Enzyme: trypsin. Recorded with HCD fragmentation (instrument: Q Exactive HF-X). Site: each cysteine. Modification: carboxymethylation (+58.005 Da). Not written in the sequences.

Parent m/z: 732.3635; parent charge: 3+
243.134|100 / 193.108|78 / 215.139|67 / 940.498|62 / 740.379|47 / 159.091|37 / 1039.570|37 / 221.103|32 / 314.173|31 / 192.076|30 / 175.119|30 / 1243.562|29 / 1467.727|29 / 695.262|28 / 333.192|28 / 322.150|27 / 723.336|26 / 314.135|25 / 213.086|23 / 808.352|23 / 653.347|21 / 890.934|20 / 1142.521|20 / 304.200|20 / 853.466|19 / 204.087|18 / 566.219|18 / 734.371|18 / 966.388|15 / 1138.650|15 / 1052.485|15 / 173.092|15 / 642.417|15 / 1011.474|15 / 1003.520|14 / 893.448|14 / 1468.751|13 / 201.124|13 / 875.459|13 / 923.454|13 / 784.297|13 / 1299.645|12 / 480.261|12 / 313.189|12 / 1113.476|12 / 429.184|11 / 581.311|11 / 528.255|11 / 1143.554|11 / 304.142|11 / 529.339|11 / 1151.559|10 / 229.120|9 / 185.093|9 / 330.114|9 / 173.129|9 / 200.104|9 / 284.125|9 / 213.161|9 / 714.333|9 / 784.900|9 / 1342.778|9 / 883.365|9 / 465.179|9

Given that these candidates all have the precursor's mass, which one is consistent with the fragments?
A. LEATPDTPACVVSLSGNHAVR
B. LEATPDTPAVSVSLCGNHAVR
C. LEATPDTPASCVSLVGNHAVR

Chosen: A (LEATPDTPACVVSLSGNHAVR). b and y ions with a match: 13 for A, 9 for B and 10 for C.

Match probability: 0.99
Peak identities:
175.119	y1
215.139	a2
243.134	b2
314.135	TPD internal
314.173	b3
330.114	PAC internal
429.184	PACV internal
653.347	y6
734.371	y14++
740.379	y7
784.900	y15++
853.466	y8
890.934	y17++
940.498	y9
1039.570	y10
1299.645	y12
1467.727	y14